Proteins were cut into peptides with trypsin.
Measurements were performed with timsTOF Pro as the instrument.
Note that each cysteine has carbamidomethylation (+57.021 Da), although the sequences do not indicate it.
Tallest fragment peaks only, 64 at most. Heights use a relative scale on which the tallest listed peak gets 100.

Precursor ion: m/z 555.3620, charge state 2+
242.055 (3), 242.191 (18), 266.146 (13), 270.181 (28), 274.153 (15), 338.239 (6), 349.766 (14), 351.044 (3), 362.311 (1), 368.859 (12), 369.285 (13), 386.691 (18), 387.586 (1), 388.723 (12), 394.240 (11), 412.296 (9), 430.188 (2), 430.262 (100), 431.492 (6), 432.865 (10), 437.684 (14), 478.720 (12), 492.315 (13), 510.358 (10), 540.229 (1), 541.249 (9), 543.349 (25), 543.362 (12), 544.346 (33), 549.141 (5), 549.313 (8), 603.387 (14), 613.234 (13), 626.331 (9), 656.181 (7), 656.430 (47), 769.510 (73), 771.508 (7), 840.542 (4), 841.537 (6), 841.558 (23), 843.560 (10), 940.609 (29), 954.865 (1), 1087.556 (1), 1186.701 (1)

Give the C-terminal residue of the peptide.
The residue is lysine (K).

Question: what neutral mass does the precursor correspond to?
1108.709 Da = 2 × (m/z − 1.00728).

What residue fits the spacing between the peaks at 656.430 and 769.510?
The gap equals 113.080 and corresponds to leucine or isoleucine (L/I), which has a residue mass of 113.084.

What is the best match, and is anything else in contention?
  GLVALLIPSVK, 99%

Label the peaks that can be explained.
430.26 = y4; 769.51 = y7; 656.43 = y6; 270.18 = b3; 543.35 = y5; 840.54 = y8

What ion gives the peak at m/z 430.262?
m/z 430.262 is assigned as y4, that is, the last 4 residues (PSVK), charge 1+.

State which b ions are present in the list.
b3.

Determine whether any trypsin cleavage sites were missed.
Missed sites: 0.

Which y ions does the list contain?
y4, y5, y6, y7 and y8.